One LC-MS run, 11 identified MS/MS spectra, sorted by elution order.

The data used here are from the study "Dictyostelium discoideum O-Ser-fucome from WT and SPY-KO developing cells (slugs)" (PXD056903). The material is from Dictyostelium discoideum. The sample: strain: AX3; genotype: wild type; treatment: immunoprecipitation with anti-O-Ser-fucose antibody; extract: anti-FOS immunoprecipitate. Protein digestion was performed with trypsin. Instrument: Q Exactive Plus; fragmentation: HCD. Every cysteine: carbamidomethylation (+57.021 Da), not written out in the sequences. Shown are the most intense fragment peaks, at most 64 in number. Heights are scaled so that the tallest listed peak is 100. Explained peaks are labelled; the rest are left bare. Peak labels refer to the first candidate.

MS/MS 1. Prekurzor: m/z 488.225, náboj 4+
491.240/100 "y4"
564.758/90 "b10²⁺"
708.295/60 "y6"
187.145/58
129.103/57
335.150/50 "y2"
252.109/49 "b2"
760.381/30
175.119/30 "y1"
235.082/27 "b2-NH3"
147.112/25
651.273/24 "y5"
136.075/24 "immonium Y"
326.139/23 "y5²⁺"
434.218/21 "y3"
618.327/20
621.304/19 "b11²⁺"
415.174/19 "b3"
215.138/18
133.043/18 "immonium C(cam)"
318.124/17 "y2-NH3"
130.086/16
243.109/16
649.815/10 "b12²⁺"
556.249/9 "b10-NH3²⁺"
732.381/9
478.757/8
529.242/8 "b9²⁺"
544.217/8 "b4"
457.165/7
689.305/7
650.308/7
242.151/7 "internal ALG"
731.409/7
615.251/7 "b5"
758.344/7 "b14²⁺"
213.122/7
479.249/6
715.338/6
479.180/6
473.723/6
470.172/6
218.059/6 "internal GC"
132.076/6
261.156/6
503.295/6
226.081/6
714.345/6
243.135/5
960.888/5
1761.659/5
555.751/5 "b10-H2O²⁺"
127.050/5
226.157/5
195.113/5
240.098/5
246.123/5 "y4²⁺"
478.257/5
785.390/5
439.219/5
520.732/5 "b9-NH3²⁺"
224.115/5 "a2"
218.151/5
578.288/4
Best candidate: NHYEAGKEQALGCGVCR via the M+1 peak
Confidence in the match: 99%
Modified residues: only the fixed ones | Formula: C79H125N27O27S2 | Explained intensity: 61% | Backbone bonds with an ion: 12 of 16 | Residues the ladder does not order: N1-H2, G6-Q9

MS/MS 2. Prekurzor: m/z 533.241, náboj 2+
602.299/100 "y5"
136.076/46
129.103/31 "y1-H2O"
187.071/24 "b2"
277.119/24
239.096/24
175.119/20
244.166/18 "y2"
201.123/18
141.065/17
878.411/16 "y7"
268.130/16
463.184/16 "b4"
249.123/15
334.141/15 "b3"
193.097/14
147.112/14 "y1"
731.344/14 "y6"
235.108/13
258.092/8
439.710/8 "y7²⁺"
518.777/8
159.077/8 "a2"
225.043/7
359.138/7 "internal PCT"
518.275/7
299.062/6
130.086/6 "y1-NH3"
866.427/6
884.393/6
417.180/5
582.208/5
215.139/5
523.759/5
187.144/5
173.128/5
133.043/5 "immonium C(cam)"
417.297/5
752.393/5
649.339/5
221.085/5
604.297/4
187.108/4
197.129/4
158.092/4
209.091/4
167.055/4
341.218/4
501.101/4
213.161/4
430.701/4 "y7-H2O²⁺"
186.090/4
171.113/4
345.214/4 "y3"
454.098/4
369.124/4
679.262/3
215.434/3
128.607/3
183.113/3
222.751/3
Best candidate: ADFEPCTPK via the M+1 peak
Confidence in the match: 99%
Modified residues: only the fixed ones | Formula: C46H69N11O16S | Explained intensity: 44% | Backbone bonds with an ion: 6 of 8 | Residues the ladder does not order: A1-D2, P5-C6

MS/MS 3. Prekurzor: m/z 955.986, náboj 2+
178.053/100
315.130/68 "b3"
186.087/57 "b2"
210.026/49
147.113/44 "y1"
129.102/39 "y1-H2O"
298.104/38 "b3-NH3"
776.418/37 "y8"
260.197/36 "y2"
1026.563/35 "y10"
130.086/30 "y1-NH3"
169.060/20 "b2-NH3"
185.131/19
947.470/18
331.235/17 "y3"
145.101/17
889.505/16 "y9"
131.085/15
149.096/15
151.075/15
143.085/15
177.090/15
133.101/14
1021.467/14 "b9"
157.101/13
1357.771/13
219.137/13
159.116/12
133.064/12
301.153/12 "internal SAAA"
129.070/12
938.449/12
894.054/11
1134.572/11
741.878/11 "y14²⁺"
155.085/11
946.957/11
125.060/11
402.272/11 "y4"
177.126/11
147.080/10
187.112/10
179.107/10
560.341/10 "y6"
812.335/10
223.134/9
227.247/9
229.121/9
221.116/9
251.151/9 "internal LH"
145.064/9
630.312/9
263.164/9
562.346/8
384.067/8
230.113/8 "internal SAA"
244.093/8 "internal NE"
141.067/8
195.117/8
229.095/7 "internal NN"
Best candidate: ANEIDNNLHISESAAAIK via the M+1 peak
Confidence in the match: 99%
Modified residues: none | Formula: C80H132N24O30 | Explained intensity: 48% | Backbone bonds with an ion: 11 of 17 | Residues the ladder does not order: A1-N2, D5-L8, S11-E12, S13-A14

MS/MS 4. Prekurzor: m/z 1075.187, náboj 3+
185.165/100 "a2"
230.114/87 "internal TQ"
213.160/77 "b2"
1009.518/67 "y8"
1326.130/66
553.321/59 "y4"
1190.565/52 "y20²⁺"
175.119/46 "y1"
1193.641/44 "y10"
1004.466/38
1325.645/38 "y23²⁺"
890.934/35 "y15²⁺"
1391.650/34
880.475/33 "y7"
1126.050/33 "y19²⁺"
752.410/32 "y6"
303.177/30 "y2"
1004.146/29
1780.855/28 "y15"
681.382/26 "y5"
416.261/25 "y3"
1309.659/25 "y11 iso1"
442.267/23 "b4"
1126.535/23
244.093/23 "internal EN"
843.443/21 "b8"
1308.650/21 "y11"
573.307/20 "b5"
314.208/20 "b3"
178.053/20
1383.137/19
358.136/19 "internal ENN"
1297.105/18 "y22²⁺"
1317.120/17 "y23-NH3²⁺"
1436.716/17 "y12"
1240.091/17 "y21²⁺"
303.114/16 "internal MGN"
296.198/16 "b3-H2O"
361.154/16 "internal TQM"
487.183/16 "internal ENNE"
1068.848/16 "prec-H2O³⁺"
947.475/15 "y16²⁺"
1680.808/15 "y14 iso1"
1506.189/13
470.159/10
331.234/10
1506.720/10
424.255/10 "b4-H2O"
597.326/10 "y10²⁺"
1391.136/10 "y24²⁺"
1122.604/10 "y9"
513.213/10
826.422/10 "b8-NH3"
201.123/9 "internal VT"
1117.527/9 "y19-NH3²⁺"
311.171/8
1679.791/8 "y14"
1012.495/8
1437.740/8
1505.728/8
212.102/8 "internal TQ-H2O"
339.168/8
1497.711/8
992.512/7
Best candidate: IVTQMGNVENNEITNEQDAIEQAQHLQR via the M+1 peak
Confidence in the match: 99%
Modified residues: none | Formula: C132H216N42O50S | Explained intensity: 79% | Backbone bonds with an ion: 23 of 27 | Residues the ladder does not order: I1-V2, N10-E12, N15-E16

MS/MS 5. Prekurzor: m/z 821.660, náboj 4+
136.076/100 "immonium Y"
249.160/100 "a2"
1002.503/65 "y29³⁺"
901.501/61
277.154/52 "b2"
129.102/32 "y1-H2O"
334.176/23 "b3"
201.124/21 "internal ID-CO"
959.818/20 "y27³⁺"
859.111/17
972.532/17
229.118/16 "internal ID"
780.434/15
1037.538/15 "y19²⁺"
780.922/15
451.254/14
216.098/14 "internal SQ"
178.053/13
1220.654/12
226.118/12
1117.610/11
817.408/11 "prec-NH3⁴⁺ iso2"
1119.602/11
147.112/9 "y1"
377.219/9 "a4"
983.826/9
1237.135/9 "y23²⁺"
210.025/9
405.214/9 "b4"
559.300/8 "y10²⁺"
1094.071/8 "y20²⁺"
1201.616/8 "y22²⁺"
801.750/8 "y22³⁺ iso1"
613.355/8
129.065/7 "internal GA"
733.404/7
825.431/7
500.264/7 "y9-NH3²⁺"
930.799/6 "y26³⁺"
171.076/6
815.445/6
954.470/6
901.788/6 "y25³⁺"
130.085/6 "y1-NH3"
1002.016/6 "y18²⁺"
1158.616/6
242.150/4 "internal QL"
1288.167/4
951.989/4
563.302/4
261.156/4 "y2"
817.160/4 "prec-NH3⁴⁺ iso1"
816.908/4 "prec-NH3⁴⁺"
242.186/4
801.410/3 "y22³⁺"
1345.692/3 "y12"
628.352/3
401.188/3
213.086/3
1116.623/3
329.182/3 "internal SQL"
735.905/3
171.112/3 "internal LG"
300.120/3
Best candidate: YLGASSETASQLATNANKEIDTIRNETAANK via the M+2 peak
Confidence in the match: 90%
Modified residues: none | Formula: C136H225N41O53 | Explained intensity: 67% | Backbone bonds with an ion: 14 of 30 | Residues the ladder does not order: Y1-L2, E7-T8, S10-Q11, T14-E19, I20-D21, T22-A29

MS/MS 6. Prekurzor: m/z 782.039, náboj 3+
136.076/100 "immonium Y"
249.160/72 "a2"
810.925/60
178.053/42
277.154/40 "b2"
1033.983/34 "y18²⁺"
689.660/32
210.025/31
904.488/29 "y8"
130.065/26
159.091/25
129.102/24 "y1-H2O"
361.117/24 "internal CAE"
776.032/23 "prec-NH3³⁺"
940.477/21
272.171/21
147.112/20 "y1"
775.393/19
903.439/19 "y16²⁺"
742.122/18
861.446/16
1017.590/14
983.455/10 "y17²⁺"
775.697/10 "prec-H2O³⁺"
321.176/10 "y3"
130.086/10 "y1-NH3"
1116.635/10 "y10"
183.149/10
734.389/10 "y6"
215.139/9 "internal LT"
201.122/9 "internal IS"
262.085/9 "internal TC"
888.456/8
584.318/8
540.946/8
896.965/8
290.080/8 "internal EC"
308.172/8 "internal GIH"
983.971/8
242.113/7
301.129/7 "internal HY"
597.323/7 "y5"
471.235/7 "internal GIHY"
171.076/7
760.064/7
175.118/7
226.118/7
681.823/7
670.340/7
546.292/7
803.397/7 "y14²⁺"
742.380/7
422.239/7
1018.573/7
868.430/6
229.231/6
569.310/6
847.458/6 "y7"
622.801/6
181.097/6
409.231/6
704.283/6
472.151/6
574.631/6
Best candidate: YLTCAECEAEVIGIHYISSK via the M+1 peak
Confidence in the match: 99%
Modified residues: only the fixed ones | Formula: C102H159N25O34S2 | Explained intensity: 51% | Backbone bonds with an ion: 11 of 19 | Residues the ladder does not order: Y1-L2, A5-E6, C7-E10, V11-I12, Y16-I17

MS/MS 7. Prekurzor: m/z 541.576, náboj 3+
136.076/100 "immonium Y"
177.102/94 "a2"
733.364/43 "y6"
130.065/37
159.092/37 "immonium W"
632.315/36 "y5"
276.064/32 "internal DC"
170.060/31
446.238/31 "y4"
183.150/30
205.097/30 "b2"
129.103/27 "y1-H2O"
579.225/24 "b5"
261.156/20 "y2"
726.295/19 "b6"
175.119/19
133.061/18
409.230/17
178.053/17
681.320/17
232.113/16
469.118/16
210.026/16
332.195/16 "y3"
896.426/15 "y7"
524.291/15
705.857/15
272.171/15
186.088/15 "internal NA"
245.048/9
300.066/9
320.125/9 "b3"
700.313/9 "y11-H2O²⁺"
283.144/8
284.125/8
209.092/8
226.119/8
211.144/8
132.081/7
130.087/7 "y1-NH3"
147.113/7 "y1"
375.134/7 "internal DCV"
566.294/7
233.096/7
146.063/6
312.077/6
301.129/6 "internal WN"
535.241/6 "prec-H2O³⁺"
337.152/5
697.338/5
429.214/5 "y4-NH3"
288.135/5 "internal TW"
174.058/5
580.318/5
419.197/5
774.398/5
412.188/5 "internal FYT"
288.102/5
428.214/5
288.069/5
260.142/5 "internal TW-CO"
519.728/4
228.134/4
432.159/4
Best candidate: GFDCVFYTWNANK via the M+1 peak
Confidence in the match: 99%
Modified residues: only the fixed ones | Formula: C75H100N18O21S | Explained intensity: 59% | Backbone bonds with an ion: 10 of 12 | Residues the ladder does not order: G1-F2, C4-V5

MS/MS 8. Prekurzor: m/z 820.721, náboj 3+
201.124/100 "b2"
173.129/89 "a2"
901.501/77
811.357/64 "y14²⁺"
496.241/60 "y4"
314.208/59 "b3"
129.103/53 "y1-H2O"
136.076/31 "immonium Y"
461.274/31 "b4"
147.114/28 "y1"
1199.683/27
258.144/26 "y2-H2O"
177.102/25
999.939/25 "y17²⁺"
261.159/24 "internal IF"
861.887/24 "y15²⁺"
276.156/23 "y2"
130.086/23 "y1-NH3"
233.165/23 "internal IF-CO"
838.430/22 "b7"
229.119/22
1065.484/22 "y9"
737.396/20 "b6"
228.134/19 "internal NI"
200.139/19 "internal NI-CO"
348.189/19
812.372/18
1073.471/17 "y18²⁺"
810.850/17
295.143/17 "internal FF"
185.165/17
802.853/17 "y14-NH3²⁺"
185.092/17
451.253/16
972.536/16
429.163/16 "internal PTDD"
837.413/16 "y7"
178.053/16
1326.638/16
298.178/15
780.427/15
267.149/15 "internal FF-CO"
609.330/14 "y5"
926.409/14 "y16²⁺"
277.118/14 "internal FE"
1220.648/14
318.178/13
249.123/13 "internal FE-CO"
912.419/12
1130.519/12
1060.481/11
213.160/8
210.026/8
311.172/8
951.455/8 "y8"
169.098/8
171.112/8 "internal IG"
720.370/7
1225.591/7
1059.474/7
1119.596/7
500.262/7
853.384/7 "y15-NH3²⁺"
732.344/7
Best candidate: SIIFFETPTDDQNNNNIGYEK via the M+1 peak
Confidence in the match: 99%
Modified residues: none | Formula: C108H159N27O39 | Explained intensity: 67% | Backbone bonds with an ion: 13 of 20 | Residues the ladder does not order: S1-I2, P8-Q12, G18-Y19

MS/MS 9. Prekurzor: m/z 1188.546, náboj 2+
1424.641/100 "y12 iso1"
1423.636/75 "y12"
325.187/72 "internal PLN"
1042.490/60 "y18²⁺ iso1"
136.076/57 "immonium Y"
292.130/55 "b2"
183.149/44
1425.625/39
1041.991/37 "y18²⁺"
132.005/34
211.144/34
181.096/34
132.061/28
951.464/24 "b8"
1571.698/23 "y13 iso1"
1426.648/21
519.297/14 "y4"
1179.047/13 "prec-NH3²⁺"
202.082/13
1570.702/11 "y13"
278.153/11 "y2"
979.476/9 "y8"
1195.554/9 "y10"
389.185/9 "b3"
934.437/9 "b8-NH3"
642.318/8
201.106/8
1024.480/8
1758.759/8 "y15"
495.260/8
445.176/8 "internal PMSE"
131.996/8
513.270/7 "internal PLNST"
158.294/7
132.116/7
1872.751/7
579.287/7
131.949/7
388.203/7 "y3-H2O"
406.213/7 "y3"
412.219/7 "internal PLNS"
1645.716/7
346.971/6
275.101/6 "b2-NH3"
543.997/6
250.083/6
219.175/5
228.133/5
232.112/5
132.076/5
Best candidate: YQPLNSTFPMSESNCVLQMK via the M+2 peak
Confidence in the match: 98%
Modified residues: only the fixed ones | Formula: C102H160N26O33S3 | Explained intensity: 63% | Backbone bonds with an ion: 10 of 19 | Residues the ladder does not order: Y1-Q2, L4-N5, S6-T7, P9-M10, S11-E12, S13-V16, M19-K20

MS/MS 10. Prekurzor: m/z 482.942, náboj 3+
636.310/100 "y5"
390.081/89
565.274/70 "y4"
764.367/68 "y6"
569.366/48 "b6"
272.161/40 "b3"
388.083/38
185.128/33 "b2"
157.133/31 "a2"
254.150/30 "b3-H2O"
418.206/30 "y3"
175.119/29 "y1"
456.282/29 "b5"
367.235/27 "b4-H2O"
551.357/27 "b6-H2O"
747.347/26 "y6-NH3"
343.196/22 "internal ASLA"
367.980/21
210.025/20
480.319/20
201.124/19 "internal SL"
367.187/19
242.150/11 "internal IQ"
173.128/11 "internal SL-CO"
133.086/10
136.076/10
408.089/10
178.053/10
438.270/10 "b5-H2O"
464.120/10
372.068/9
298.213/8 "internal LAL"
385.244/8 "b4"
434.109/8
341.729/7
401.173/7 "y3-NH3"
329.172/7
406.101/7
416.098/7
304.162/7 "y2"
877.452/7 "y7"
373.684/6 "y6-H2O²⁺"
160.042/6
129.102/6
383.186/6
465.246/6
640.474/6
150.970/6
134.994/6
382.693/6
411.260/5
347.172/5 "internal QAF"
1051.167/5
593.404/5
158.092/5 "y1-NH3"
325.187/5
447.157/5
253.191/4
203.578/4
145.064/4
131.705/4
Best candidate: LASLALIQAFNER via the M+1 peak
Confidence in the match: 99%
Modified residues: none | Formula: C65H108N18O19 | Explained intensity: 65% | Backbone bonds with an ion: 11 of 12 | Residues the ladder does not order: L1-A2

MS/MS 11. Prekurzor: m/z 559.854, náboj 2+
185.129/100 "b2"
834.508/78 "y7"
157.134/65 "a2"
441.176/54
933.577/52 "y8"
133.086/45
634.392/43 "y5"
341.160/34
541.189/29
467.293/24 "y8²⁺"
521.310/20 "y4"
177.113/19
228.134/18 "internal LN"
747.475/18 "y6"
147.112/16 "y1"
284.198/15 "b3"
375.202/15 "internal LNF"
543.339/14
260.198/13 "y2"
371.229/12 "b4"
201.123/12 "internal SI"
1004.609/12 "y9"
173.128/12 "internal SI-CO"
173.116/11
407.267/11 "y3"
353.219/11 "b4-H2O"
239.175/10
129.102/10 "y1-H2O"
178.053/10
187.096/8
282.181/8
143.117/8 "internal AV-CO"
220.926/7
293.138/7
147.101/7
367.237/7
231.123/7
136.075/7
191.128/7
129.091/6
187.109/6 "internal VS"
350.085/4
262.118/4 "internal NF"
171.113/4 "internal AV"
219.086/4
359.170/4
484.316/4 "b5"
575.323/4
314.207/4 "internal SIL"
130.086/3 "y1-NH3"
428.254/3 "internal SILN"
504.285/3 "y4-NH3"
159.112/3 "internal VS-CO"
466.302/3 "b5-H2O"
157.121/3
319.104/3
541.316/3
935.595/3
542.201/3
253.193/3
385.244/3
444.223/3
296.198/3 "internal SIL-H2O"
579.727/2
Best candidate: LAVSILNFLK via the M+1 peak
Confidence in the match: 99%
Modified residues: none | Formula: C54H92N12O13 | Explained intensity: 64% | Backbone bonds with an ion: 9 of 9 | Residues the ladder does not order: none